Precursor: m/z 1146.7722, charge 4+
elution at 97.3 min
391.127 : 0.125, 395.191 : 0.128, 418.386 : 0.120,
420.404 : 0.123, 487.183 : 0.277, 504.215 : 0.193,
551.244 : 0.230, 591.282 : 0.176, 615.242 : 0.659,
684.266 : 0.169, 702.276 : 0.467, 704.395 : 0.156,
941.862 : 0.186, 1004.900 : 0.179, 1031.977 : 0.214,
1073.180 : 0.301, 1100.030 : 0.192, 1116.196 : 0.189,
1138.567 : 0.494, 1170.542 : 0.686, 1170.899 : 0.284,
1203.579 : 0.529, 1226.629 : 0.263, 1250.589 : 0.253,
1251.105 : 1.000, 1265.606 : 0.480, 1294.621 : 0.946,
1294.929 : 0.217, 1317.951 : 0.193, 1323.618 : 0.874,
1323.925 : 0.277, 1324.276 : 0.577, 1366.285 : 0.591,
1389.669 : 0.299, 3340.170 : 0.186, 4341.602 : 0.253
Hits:
- QLDMQSSWVYETGRLC(+57.02)EPEVLN(+0.98)SLEETYSPFFRNNSEK (0.85)
- something else (0.15)
Mods: carbamidomethylation on C16 and deamidation on N22
Theoretical neutral mass: 4583.0897 Da
Precursor error: -6.5 ppm
Share of listed intensity explained: 52%
Cleavages seen: 12 of 37
Source protein: Zinc finger CCCH domain-containing protein 14 (ZC3H14, Q6PJT7)
Position in protein: 246-283
Observed mass: 4583.060 Da
Residues whose order the peaks leave open: Q1-M4, T12-E17, P18-L21, N22-S29, P30-R33, N34-K38
Annotation: y5+ at 591.282; y17++ at 1031.977; y27+++ at 1073.180; y28+++ at 1116.196; y9+ at 1138.567; y29+++ at 1170.542; y30+++ at 1203.579; y21++ at 1251.105; y31+++ at 1265.606; y32+++ at 1294.621; y33+++ at 1323.618; y34+++ at 1366.285

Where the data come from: Species of origin: Homo sapiens. Sample details: strain: U2OS; treatment: hydroxyurea; time: 24 h; extract: His10-SUMO-2 conjugate purification (denaturing). The protease here was trypsin. The experiment used HCD for fragmentation.